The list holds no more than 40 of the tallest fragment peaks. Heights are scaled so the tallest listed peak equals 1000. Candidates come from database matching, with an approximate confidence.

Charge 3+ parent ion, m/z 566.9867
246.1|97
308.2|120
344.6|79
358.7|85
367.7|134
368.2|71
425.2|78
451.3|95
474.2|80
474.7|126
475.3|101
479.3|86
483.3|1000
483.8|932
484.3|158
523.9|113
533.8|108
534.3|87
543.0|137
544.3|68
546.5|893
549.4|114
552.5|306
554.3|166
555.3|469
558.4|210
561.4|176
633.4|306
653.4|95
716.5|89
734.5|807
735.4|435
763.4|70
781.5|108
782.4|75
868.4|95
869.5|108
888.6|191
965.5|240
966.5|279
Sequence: (+304.21)-VASATPSGAVELHR
Assignment confidence: 99%
Mods: a TMTpro tag on the N-terminus | Calculated mass: 1697.9385 Da | Mass error: -0.1 ppm | Bond coverage: 8 of 13 | From protein: Regulatory protein (KY5_0473c, A0A291Q180) | Protein positions: 642-655 | Species: Streptomyces formicae | Neutral mass: 1697.938 Da
Fragment ions: y9²⁺ = 483.3 | b5 = 734.5 | b5+i = 735.4 | b4 = 633.4 | y9 = 965.5 | y4 = 554.3 | b5²⁺ = 367.7 | b9²⁺ = 523.9 | y10²⁺ = 533.8 | y7 = 781.5 | b2 = 475.3 | y5 = 653.4 | y8 = 868.4 | b5-H2O = 716.5 | b8-H2O²⁺ = 479.3 | y3 = 425.2 | b3-H2O = 544.3

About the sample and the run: The material is from Streptomyces formicae. The protein sample was treated with trypsin for digestion. Spectra from Orbitrap Eclipse, fragmentation method CID. Expect fragment mass errors of up to 0.5 m/z.